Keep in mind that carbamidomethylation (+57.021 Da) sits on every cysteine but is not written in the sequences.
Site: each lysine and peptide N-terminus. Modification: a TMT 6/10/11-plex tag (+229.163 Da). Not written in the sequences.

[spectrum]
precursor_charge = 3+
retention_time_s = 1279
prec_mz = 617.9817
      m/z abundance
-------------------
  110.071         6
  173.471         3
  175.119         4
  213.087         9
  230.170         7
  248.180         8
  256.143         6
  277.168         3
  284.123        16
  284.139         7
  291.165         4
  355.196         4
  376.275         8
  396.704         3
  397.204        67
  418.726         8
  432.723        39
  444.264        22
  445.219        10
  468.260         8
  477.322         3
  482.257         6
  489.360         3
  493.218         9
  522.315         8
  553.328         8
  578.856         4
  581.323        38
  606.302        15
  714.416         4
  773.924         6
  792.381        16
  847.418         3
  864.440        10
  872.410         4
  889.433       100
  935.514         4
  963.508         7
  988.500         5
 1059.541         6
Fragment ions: 889.433 = y7; 397.204 = b5 2+; 432.723 = b6 2+; 581.323 = b3; 444.264 = b2; 284.123 = int. PDA; 792.381 = y6; 606.302 = y5; 864.440 = b6; 445.219 = y7 2+; 493.218 = y4; 213.087 = int. PD; 553.328 = a3; 963.508 = b7; 230.170 = whole tag; 284.139 = int. PW; 482.257 = b7 2+; 1059.541 = y9; 110.071 = imm(H); 256.143 = int. PW-CO; 988.500 = y8; 175.119 = y1; 935.514 = a7; 872.410 = y7-NH3; 291.165 = b3 2+
Candidates, best first:
1. VDHPDAVPWICGTR: 0.99
PTMs: only the fixed ones | Chemical formula: C79[13C]4H127N22[15N]O23S | Monoisotopic mass: 1850.9300 Da | Bonds covered: 9 of 13 | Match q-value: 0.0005 | Protein: DUF833 domain-containing protein (CTHT_0044750, G0S968) | Position in protein: 179-192 | Precursor neutral mass: 1850.923 Da | Order not shown by the fragments: V1-D2, P4-D5, C11-T13

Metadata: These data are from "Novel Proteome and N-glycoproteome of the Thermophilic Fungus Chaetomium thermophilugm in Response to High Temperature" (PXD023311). The biological material was derived from Thermochaetoides thermophila. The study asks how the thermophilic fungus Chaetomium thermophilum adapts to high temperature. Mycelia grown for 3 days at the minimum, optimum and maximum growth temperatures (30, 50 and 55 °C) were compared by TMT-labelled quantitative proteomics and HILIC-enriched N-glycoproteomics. The sample: strain: CGMCC 3.17990; material: mycelium; medium: CCM medium; time: 3 days growth; temperature: 30, 50 and 55 °C mixed in one TMT set; fraction: 2. Proteins were cut into peptides with trypsin. Instrument = Q Exactive Plus; fragmentation = HCD.